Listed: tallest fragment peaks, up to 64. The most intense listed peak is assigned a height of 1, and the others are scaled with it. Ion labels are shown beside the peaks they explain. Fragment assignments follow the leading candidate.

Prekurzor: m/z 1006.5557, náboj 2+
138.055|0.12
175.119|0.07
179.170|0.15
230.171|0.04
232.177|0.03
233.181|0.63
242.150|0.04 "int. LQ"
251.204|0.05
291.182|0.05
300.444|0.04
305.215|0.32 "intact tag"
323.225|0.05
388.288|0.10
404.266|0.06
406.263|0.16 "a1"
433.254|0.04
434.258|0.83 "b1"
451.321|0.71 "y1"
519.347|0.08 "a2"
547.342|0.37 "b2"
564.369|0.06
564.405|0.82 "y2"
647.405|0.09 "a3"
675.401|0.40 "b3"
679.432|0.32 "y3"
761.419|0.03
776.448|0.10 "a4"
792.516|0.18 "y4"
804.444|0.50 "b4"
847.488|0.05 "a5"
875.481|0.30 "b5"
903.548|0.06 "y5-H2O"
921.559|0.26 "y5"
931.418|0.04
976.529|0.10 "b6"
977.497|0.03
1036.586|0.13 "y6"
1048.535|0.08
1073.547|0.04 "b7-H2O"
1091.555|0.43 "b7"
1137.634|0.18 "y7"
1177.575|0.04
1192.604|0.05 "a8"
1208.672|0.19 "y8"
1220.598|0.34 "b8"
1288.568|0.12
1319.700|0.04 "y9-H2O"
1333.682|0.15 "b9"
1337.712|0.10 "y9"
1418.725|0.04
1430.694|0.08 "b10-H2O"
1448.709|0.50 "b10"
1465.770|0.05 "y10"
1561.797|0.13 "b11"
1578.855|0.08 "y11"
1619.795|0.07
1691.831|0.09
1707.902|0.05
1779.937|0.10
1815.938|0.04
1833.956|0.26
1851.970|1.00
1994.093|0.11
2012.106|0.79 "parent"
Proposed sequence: [TMTpro]-ELQEATDELDLK[TMTpro]
Assignment confidence: 99%
Alternatives: -
Modifications: a TMTpro tag on the N-terminus and a TMTpro tag on K12; Molecular formula: C75[13C]14H148N16[15N]4O31; Monoisotopic mass: 2011.0970 Da; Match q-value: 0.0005; Source protein: Dystrophin (DMD, P11532); Species: Homo sapiens

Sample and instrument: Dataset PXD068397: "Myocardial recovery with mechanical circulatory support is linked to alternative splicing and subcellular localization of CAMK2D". The sample analysed here came from Homo sapiens. Proteolysis was carried out with trypsin. The instrument in this experiment was Q Exactive HF-X. Note that fragments of known charge are reported as if singly charged.